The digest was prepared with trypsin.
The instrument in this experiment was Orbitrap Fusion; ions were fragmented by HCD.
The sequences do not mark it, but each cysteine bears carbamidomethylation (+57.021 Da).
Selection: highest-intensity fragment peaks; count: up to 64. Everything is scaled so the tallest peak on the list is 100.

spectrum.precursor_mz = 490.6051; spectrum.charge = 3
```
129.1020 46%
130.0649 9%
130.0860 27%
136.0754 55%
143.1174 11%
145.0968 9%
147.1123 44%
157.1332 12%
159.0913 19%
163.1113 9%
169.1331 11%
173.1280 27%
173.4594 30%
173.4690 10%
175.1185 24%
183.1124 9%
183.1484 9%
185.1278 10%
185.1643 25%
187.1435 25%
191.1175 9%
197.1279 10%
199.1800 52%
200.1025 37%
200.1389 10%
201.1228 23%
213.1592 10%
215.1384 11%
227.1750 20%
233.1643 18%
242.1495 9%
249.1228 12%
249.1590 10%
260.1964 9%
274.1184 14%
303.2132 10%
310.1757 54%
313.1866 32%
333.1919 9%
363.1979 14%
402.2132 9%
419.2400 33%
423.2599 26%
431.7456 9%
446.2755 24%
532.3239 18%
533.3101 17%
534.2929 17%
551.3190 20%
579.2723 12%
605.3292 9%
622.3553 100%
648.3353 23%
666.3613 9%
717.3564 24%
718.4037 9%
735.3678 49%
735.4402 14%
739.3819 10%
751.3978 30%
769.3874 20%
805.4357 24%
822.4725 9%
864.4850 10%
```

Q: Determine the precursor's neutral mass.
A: In daltons, 1468.793, from (m/z − 1.00728) × 3.

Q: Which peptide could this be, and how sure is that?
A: KGFLSDSIAQIYK (prob. 99%)

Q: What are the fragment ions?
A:
mz,ion
129.10,y1-H2O
130.09,y1-NH3
136.08,immonium Y
147.11,y1
157.13,internal IA-CO
173.13,internal LS-CO
183.11,internal LS-H2O
185.13,internal IA
200.10,internal AQ
201.12,internal LS
242.15,internal QI
310.18,y2
313.19,internal IAQ
333.19,b3
423.26,y3
446.28,b4
533.31,b5
534.29,y4-NH3
551.32,y4
605.33,y5-NH3
622.36,y5
648.34,b6
717.36,b7-H2O
735.37,b7
735.44,y6
822.47,y7

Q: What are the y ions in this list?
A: y1, y2, y3, y4, y5, y6 and y7.

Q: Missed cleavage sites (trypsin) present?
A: 1 skipped, after K1.